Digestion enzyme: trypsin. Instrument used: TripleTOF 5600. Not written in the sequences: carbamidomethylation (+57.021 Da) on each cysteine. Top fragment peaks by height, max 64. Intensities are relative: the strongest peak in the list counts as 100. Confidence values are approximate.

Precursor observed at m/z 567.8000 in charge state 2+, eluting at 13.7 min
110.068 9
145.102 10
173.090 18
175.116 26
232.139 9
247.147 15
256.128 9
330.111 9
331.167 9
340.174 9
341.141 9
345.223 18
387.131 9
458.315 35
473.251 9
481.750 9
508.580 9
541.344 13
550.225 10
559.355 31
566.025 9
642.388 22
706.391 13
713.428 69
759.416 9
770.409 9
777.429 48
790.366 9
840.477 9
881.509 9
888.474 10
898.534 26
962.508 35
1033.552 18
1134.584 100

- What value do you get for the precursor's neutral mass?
  In daltons, 1133.585, from (m/z − 1.00728) × 2.

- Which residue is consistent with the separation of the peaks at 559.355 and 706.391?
  The gap is 147.036, which matches methionine (M) with oxidation, residue mass 147.035.

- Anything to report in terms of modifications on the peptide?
  Yes. Present: oxidation on M6.

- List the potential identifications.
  {"TAGQAM[+15.9949]TLAVR": "confident"}

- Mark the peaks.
  1134.584 (parent), 713.428 (y7-CH4SO), 777.429 (y7), 962.508 (y9), 458.315 (y4), 559.355 (y5), 175.116 (y1), 642.388 (y6-CH4SO), 173.090 (b2), 345.223 (y3), 1033.552 (y10), 541.344 (y5-H2O), 706.391 (y6), 145.102 (a2), 888.474 (y8-NH3), 790.366 (b8), 340.174 (b4-H2O), 341.141 (b4-NH3), 473.251 (y9-NH3²⁺), 481.750 (y9²⁺), 759.416 (y7-H2O)

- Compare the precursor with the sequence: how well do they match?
  Compared with the calculated m/z (567.8004), the error amounts to -0.7 ppm.

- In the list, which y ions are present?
  y1, y3, y4, y5, y6, y7, y9 and y10.

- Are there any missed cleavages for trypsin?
  Zero missed sites.